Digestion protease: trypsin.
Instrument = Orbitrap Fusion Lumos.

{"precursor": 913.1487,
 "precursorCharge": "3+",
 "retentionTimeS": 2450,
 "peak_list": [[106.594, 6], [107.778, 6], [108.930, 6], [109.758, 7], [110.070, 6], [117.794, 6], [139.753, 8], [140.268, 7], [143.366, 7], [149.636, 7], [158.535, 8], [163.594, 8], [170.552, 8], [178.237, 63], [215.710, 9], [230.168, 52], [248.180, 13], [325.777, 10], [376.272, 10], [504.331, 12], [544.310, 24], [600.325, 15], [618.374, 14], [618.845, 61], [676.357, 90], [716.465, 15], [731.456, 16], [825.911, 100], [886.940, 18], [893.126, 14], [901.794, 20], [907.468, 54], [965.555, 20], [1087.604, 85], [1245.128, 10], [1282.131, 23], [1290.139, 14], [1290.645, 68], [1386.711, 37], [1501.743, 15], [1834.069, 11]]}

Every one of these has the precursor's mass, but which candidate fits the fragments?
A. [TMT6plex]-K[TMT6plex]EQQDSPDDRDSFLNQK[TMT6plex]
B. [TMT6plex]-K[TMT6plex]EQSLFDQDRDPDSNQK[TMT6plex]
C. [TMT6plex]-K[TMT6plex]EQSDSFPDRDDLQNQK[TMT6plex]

A

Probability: 99%
Fragment matches:
230.168 → intact tag
376.272 → y1
504.331 → y2
544.310 → b5^2
618.374 → y3
618.845 → y8^2
676.357 → y9^2
716.465 → b2
731.456 → y4
825.911 → y12^2
886.940 → b11^2
907.468 → parent-NH3^3
965.555 → y6
1087.604 → b5
1386.711 → b8
1501.743 → b9